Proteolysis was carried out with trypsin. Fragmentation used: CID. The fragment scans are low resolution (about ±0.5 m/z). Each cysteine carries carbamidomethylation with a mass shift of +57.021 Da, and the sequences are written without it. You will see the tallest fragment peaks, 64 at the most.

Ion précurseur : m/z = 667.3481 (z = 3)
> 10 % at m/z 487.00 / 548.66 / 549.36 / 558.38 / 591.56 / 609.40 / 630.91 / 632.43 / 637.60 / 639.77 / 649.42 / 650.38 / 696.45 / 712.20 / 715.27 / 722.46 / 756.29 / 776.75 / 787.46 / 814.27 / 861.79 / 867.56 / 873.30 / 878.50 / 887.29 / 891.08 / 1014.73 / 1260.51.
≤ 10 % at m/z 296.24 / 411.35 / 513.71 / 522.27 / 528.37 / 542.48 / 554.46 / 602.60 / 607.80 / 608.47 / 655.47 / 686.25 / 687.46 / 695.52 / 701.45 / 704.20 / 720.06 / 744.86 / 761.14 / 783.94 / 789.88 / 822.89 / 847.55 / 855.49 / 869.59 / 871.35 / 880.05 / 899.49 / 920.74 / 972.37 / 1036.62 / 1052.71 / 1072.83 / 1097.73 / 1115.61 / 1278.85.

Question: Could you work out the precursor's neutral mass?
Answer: The expression (m/z − 1.00728) × 3 evaluates to 1999.022 Da.

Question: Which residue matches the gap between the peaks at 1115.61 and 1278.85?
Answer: gap=163.24; residue=tyrosine (Y); residue mass=163.06

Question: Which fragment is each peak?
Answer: 411.35 y3 +PER[+10.0083], 609.40 y5 +PT, 722.46 y6 +I, 822.89 y14++, 1014.73 b9, 1115.61 b10 +T, 558.38 b10++, 1278.85 b11 +Y, 639.77 b11++, 696.45 b12++ +I, 744.86 b13++ +P, 296.24 y2-H2O, 867.56 y7-H2O, 542.48 y9-H2O++, 878.50 y15-H2O++, 1097.73 b10-H2O, 549.36 b10-H2O++, 630.91 b11-H2O++

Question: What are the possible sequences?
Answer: ILELMEAVDTYIPTPER[+10.0083]
Reliability: 0.99